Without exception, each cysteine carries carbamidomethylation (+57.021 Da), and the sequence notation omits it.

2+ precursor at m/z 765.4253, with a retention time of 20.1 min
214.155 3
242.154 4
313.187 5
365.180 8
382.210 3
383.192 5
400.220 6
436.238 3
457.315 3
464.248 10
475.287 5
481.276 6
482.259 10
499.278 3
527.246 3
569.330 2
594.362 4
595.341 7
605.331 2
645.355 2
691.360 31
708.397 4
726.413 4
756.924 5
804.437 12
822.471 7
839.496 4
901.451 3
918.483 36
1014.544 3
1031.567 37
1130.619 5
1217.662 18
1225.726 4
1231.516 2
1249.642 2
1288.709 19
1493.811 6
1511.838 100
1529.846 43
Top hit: QIASVLNISEQTVK
Assignment confidence: high
PTMs: none | Theoretical neutral mass: 1528.8461 Da | Share of listed intensity explained: 66% | Backbone bonds with an ion: 8 of 13 | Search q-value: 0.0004 | Neutral mass: 1528.836 Da | Residues the ladder does not order: Q1-I2, S9-E10, Q11-K14
Interpreted peaks: y4 (475.287); y6 (691.360); y7 (804.437); y8 (918.483); y9 (1031.567); y10 (1130.619); y11 (1217.662); y12 (1288.709); b2 (242.154); b3 (313.187); b4 (400.220); b5 (499.278); b7 (726.413); b8 (839.496); y8-NH3 (901.451); y9-NH3 (1014.544); b4-H2O (382.210); b4-NH3 (383.192); b5-H2O (481.276); b5-NH3 (482.259); b6-H2O (594.362); b6-NH3 (595.341); b7-H2O (708.397); b8-NH3 (822.471); a2 (214.155); precursor-NH3^2 (756.924); precursor (1529.846)

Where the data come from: Peptides were produced with trypsin as the protease. Which instrument? timsTOF Pro.